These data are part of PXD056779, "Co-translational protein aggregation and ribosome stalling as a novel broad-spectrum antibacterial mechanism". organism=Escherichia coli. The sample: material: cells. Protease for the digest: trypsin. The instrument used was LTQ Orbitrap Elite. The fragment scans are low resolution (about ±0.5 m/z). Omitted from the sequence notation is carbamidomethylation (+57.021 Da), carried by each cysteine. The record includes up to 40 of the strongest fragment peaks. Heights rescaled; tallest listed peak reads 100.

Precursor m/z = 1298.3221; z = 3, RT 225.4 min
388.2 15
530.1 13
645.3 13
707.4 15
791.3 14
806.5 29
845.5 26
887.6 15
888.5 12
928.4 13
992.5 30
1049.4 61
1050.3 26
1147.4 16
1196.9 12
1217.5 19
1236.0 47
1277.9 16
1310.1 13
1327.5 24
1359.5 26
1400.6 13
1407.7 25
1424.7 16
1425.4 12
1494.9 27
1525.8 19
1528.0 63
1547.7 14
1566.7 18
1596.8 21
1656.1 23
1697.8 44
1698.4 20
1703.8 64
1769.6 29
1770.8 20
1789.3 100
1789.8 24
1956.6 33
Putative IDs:
1. YVGLNGAIVGMTTFGESAPAELLFEEFGFTVDNVVAK (confidence 90%)
Chemical formula: C179H270N40O55S | Theoretical neutral mass: 3891.9281 Da | Mass error: +4.2 ppm | Share of listed intensity explained: 47% | Bond coverage: 10 of 36 | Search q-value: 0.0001 | Protein match: Transketolase 1 (tktA, P27302) | Location: 622-658 | Organism: Escherichia coli | Precursor neutral mass: 3891.944 Da
Labelled peaks:
* 1789.3 = b34(2+)
* 1049.4 = y10
* 1697.8 = b17
* 1956.6 = y17
* 992.5 = y9
* 1494.9 = y28-18(2+)
* 845.5 = y8
* 1050.3 = y10 M+1
* 1359.5 = y25(2+)
* 1407.7 = b14-17
* 1566.7 = b30-18(2+) or b30-17(2+)
* 1424.7 = b14
* 887.6 = b9
* 645.3 = y6
* 1400.6 = y26-18(2+)
* 530.1 = y5 or b5-17